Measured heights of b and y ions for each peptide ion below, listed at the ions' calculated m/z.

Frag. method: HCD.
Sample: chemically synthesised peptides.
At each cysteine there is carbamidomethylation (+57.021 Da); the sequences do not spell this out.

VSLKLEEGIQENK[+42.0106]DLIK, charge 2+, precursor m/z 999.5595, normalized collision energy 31
BEGIN PEAKS
pk 147.113 320 y1
pk 187.108 110 b2
pk 260.197 270 y2
pk 373.281 170 y3
pk 428.287 320 b4
pk 488.308 280 y4
pk 541.371 630 b5
pk 658.413 200 y5
pk 670.413 420 b6
pk 772.456 320 y6
pk 799.456 310 b7
pk 813.423 90 b14++
pk 849.967 610 y14++
pk 856.477 60 b8
pk 901.499 340 y7
pk 906.509 230 y15++
pk 950.025 110 y16++
pk 969.562 260 b9
pk 1029.557 530 y8
pk 1097.620 80 b10
pk 1142.642 220 y9
pk 1199.663 1000 y10
pk 1226.663 90 b11
pk 1328.706 840 y11
pk 1457.748 920 y12
pk 1570.832 860 y13
END PEAKS

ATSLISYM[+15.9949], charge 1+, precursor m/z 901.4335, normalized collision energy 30
BEGIN PEAKS
pk 166.053 1000 y1
pk 173.092 167 b2
pk 260.124 219 b3
pk 329.117 729 y2
pk 373.208 646 b4
pk 416.149 448 y3
pk 486.292 115 b5
pk 529.233 188 y4
pk 573.324 94 b6
END PEAKS

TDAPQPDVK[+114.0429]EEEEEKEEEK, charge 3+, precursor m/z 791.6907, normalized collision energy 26
BEGIN PEAKS
pk 147.113 10 y1
pk 217.082 250 b2
pk 276.155 30 y2
pk 288.119 120 b3
pk 385.172 20 b4
pk 513.230 40 b5
pk 525.235 10 y8++
pk 534.241 10 y4
pk 662.336 10 y5
pk 775.347 30 y11++
pk 791.378 750 y6
pk 824.881 30 y12++
pk 920.421 20 y7
pk 930.921 1000 y14++
pk 994.950 60 y15++
pk 1043.477 760 y16++
pk 1049.463 30 y8
pk 1078.995 160 y17++
pk 1136.509 30 y18++
pk 1178.506 10 y9
pk 1307.548 20 y10
END PEAKS

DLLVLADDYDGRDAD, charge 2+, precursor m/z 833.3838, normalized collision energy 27
BEGIN PEAKS
pk 134.045 20 y1
pk 229.118 480 b2
pk 342.202 1000 b3
pk 441.271 500 b4
pk 476.210 40 y4
pk 533.231 130 y5
pk 554.355 140 b5
pk 613.252 40 y11++
pk 625.392 60 b6
pk 648.258 120 y6
pk 662.786 30 y12++
pk 811.322 170 y7
pk 926.349 170 y8
pk 1041.376 400 y9
pk 1112.413 650 y10
pk 1225.497 670 y11
pk 1324.565 180 y12
pk 1346.659 30 b12
pk 1437.649 30 y13
END PEAKS

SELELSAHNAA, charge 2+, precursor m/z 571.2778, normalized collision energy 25
BEGIN PEAKS
pk 161.092 50 y2
pk 217.082 1000 b2
pk 275.135 30 y3
pk 330.166 400 b3
pk 412.194 140 y4
pk 459.209 420 b4
pk 463.241 320 y9++
pk 483.231 220 y5
pk 491.235 120 b9++
pk 526.754 250 b10++
pk 527.762 20 y10++
pk 570.263 700 y6
pk 572.293 150 b5
pk 659.325 40 b6
pk 683.347 830 y7
pk 812.390 730 y8
pk 867.421 30 b8
pk 925.474 740 y9
pk 981.464 80 b9
pk 1052.501 20 b10
END PEAKS

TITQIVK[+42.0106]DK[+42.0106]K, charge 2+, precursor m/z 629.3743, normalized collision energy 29
BEGIN PEAKS
pk 147.113 90 y1
pk 215.139 620 b2
pk 316.187 140 b3
pk 317.218 30 y2
pk 407.755 20 y6++
pk 444.245 150 b4
pk 471.785 20 y7++
pk 522.308 220 y8++
pk 557.329 70 b5
pk 602.351 530 y4
pk 656.398 20 b6
pk 701.419 1000 y5
pk 814.503 890 y6
pk 942.562 200 y7
pk 1043.609 770 y8
END PEAKS

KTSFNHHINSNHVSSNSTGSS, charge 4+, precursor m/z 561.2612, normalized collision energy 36
BEGIN PEAKS
pk 106.050 1000 y1
pk 193.082 553 y2
pk 230.150 43 b2
pk 250.103 74 y3
pk 351.151 43 y4
pk 426.709 192 b7++
pk 473.229 192 b12+++
pk 483.251 192 b8++
pk 506.252 96 b13+++
pk 535.262 170 b14+++
pk 540.273 96 b9++
pk 564.273 192 b15+++
pk 602.287 585 b16+++
pk 631.298 489 b17+++
pk 640.810 202 b11++
pk 664.981 85 b18+++
pk 683.988 74 b19+++
pk 709.340 394 b12++
pk 715.352 181 b6
pk 758.874 255 b13++
pk 802.390 117 b14++
pk 845.906 96 b15++
pk 852.411 85 b7
pk 902.927 266 b16++
pk 946.443 74 b17++
END PEAKS

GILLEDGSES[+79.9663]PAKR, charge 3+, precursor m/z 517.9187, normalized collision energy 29
BEGIN PEAKS
pk 171.113 780 b2
pk 175.119 320 y1
pk 236.156 100 y4++
pk 284.197 640 b3
pk 303.214 60 y2
pk 397.281 60 b4
pk 427.692 70 y7++
pk 456.203 470 y8++
pk 471.304 420 y4
pk 513.716 470 y9++
pk 578.238 620 y10++
pk 634.780 1000 y11++
pk 638.302 110 y5
pk 691.322 670 y12++
pk 911.398 260 y8
pk 1026.425 250 y9
pk 1155.468 130 y10
END PEAKS

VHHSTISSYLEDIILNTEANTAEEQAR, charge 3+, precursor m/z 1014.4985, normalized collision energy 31
BEGIN PEAKS
pk 175.119 100 y1
pk 237.135 100 b2
pk 246.156 50 y2
pk 461.226 30 b4
pk 503.257 120 y4
pk 506.746 150 b9++
pk 562.273 30 b5
pk 563.288 210 b10++
pk 627.809 110 b11++
pk 632.300 150 y5
pk 675.357 140 b6
pk 685.323 1000 b12++
pk 703.337 200 y6
pk 741.865 300 b13++
pk 762.389 90 b7
pk 798.407 120 b14++
pk 804.385 170 y7
pk 849.421 60 b8
pk 918.428 310 y8
pk 989.465 350 y9
pk 1012.485 120 b9
pk 1118.507 270 y10
pk 1125.569 50 b10
pk 1219.555 200 y11
pk 1333.598 450 y12
pk 1369.638 300 b12
pk 1446.682 260 y13
pk 1482.722 170 b13
pk 1595.806 50 b14
END PEAKS